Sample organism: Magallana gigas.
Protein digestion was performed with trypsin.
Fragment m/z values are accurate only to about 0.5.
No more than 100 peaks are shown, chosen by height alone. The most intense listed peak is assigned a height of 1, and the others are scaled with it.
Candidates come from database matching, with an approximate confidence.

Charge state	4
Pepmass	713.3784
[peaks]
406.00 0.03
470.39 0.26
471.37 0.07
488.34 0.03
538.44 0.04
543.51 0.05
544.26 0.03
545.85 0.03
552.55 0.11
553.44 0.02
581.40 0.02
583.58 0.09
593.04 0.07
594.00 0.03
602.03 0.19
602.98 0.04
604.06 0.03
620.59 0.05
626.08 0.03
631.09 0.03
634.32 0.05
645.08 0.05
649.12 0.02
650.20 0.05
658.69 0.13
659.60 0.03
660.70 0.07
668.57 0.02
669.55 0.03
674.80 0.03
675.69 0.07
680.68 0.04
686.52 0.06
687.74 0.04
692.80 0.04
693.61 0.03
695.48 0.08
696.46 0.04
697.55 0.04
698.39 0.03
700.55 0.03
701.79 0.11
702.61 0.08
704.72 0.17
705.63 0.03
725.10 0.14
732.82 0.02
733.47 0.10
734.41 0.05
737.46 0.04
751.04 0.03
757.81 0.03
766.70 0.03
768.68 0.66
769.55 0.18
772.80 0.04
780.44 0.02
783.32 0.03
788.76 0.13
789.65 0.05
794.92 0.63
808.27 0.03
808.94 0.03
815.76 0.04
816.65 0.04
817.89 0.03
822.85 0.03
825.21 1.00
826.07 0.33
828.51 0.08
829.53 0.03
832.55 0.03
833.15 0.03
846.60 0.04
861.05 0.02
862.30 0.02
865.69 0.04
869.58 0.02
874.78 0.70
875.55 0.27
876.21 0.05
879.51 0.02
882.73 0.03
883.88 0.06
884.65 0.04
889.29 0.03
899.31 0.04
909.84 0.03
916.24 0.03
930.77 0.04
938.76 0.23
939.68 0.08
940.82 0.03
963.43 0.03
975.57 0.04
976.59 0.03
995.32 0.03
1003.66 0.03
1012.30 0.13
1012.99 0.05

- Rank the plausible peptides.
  {"KLDIPTC[Carbamidomethyl]FQVLSEIMEATTAVLDKK": 0.99}

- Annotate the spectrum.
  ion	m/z
y15²⁺	825.21
y16²⁺	874.78
y14²⁺	768.68
b4	470.39
y17²⁺	938.76
b10²⁺	602.03
y13²⁺	725.10
y18²⁺	1012.30
b11²⁺	658.69
b12²⁺	701.79
b9²⁺	552.55
y16³⁺	583.58
b7	828.51
b4+i	471.37
b8	975.57
b7+i	829.53

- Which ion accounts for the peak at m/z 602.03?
  m/z 602.03: b10²⁺, the first 10 residues (KLDIPTCFQV), charge 2+.

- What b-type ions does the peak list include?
  b4, b7, b8, b9, b10, b11 and b12.